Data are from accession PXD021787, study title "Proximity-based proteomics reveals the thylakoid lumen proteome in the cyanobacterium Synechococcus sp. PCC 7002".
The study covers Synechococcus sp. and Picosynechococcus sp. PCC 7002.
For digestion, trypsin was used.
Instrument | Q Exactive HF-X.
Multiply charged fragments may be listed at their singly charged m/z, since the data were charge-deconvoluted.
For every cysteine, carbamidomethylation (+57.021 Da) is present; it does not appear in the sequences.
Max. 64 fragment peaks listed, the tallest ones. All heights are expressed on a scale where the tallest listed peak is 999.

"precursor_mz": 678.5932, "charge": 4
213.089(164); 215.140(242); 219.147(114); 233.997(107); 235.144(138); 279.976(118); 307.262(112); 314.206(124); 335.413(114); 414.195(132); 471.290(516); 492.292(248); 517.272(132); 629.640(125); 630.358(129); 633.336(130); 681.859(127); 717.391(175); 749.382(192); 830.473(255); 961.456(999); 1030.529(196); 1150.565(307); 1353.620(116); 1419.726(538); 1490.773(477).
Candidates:
  TLVAYHEAGHALVGALM[+15.9949]PDYDPVQK [90%]
Modifications: oxidation on M17; Molecular formula: C122H187N31O37S; Theoretical neutral mass: 2710.3425 Da; Share of listed intensity explained: 58%; Bonds covered: 9 of 24; Stretches of unproven order: T1-L2, A4-A11, L12-V13, L16-M17, P18-D19, Y20-D21, P22-K25
Assignments: 215.140 -> b2, 314.206 -> b3, 471.290 -> y4, 681.859 -> b13++, 749.382 -> y6, 961.456 -> y8, 1150.565 -> b11, 1419.726 -> b14, 1490.773 -> b15